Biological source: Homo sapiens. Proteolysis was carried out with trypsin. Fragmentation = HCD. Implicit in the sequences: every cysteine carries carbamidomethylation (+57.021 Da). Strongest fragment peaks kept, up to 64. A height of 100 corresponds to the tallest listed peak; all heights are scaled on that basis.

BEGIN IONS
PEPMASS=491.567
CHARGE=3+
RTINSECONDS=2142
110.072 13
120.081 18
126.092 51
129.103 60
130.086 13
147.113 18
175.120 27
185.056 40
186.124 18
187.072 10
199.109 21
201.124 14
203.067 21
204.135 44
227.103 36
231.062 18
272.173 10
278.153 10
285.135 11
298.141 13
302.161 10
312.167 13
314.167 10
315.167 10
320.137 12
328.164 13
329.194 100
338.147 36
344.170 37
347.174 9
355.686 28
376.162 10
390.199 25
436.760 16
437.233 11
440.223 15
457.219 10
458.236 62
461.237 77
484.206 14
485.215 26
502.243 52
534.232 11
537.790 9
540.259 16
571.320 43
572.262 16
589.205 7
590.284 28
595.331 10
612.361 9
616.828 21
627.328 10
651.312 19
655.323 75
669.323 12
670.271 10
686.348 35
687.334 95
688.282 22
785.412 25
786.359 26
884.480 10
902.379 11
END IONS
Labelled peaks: 147.113 = y1 +K, 204.135 = y2 +G, 390.199 = y4 +GE, 461.237 = y5 +A, 590.284 = y6 +E, 687.334 = y7 +P, 344.170 = y7^2, 338.147 = b3 +AEH, 485.215 = b4 +F, 655.323 = b5 +K(+42.01), 328.164 = b5^2, 786.359 = b6 +M, 129.103 = y1-H2O, 130.086 = y1-NH3, 186.124 = y2-H2O, 315.167 = y3-H2O, 669.323 = y7-H2O, 320.137 = b3-H2O, 457.219 = a4, 627.328 = a5, 298.141 = PEA internal, 484.206 = PEAGE internal, 110.072 = Imm-H, 120.081 = Imm-F, 126.092 = Imm-K(ac)-NH3
Likeliest peptide: AEHFK(+42.01)MPEAGEGK
Probability: 75%
Alternative assignments: (+42.01)-AEHFKMPEAGEGK, probability 25%
Protein: X antigen family member 2 (XAGE2, Q96GT9)
Protein's organism: Homo sapiens
Neutral mass: 1471.679 Da